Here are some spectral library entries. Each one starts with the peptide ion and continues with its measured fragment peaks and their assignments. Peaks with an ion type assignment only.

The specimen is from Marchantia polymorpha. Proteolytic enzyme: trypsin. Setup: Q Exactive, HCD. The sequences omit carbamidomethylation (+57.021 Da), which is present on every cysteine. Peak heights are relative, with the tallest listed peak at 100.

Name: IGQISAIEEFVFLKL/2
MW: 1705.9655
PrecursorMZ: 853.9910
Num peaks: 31
101.071 50 Q immonium
120.081 15 F immonium
143.118 4 a2
171.113 13 b2
186.088 14 int GQ
201.124 5 int IS
214.156 6 int QI-CO
242.151 5 int QI
242.187 8 y2-H2O
243.171 4 y2-NH3
254.150 14 int ISA-H2O
260.197 30 y2
271.177 10 a3
272.161 4 int ISA
299.172 100 b3
373.282 8 y3
384.261 8 a4
386.203 4 int GQIS
412.257 9 b4
505.232 4 int EEFV
520.351 17 y4
552.316 4 b6-H2O
553.300 3 b6-NH3
570.327 8 b6
619.418 7 y5
895.525 6 y7
1024.570 16 y8
1137.662 9 y9
1208.703 8 y10
1295.725 28 y11
1408.810 9 y12
Estimated confidence: almost certain

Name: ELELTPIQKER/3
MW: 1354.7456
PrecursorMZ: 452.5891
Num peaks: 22
102.055 30 a1
175.119 20 y1
183.150 17 int PI-CO
211.144 9 int PI
215.139 51 a2
225.124 19 b2-H2O
243.134 15 b2
337.204 4 y5²⁺
339.203 4 int PIQ
354.166 7 b3-H2O
377.218 5 y6-NH3²⁺
385.730 100 y6²⁺
414.243 5 y3-H2O
427.244 6 y7-H2O²⁺
432.256 9 y3
436.253 41 y7²⁺
548.312 15 y9-H2O²⁺
557.317 8 y9²⁺
560.319 26 y4
673.400 12 y5
770.450 33 y6
871.494 6 y7
Estimated confidence: almost certain

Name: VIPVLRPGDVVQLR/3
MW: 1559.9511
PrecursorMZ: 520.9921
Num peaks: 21
112.087 2 R-NH3 immonium
158.093 4 y1-NH3
169.134 26 int PV-CO
175.119 16 y1
185.165 50 a2
197.129 11 int PV
200.140 2 int VQ-CO
213.160 14 b2
228.135 3 int VQ
288.204 2 y2
416.261 4 y3
442.255 2 y8²⁺
450.274 47 y12³⁺
466.316 3 int PVLR
515.330 4 y4
576.847 43 y10²⁺
614.398 7 y5
626.381 32 y11²⁺
666.398 4 y12-NH3²⁺
674.907 100 y12²⁺
883.502 6 y8
Estimated confidence: almost certain

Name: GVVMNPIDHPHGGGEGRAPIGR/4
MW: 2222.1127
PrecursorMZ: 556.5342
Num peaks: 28
104.054 17 M immonium
110.072 72 H immonium
129.103 78 a2
157.098 46 b2
157.109 16 y1-H2O
175.120 20 y1
256.167 53 b3
325.189 9 int NPI
363.723 25 y7²⁺
466.579 10 y14³⁺
466.911 11 y14³⁺ iso1
504.922 11 y15³⁺
513.780 12 y11²⁺
574.967 100 y17³⁺
582.308 14 y12²⁺
612.980 33 y18³⁺
613.315 55 y18³⁺ iso1
630.833 79 y13²⁺
656.661 16 y19³⁺
656.997 25 y19³⁺ iso1
689.685 10 y20³⁺
699.361 39 y14²⁺
740.346 12 b15-H2O²⁺
756.879 18 y15²⁺
757.378 26 y15²⁺ iso1
813.423 9 y16²⁺
861.949 14 y17²⁺
862.451 23 y17²⁺ iso1
Estimated confidence: almost certain